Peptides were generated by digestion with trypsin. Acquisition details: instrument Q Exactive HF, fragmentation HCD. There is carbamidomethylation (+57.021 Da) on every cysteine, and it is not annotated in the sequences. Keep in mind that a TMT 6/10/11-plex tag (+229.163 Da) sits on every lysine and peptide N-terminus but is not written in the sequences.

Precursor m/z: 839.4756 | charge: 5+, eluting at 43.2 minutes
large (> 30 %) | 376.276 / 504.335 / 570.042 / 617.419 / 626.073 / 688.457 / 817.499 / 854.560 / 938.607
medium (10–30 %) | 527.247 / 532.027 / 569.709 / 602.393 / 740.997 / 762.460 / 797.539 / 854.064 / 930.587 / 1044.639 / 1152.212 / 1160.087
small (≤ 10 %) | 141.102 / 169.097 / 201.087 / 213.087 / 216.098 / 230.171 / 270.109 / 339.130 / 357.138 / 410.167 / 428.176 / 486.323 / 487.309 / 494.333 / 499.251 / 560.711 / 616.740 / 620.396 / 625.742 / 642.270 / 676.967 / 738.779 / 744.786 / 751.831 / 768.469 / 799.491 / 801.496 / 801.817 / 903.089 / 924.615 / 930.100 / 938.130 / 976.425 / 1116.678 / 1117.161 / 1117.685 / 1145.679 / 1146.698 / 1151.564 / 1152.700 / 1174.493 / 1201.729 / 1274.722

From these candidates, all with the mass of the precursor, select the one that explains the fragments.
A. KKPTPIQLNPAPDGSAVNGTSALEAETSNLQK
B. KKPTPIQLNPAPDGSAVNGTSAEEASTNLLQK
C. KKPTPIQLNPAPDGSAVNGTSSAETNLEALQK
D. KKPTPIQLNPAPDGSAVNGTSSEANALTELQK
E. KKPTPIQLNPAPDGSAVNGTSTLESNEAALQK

Answer: C
Matched b and y ions per candidate: 20 for A, 20 for B, 25 for C, 21 for D and 21 for E.

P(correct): 0.99
Fragment ions:
mz,ion
376.276,y1
504.335,y2
617.419,y3
688.457,y4
817.499,y5
930.587,y6
1044.639,y7
1145.679,y8
1274.722,y9
676.967,b6 2+
740.997,b7 2+
494.333,b7 3+
797.539,b8 2+
532.027,b8 3+
854.560,b9 2+
570.042,b9 3+
903.089,b10 2+
602.393,b10 3+
938.607,b11 2+
626.073,b11 3+
1116.678,b15 2+
744.786,b15 3+
768.469,b16 3+
1201.729,b17 2+
801.496,b17 3+
486.323,y2-H2O
487.309,y2-NH3
799.491,y5-H2O
930.100,b11-NH3 2+
141.102,PA-CO internal
169.097,PA internal
201.087,AE internal
213.087,PD internal
216.098,TN internal
270.109,PDG internal
428.176,PDGSA internal
527.247,PDGSAV internal
230.171,tag ion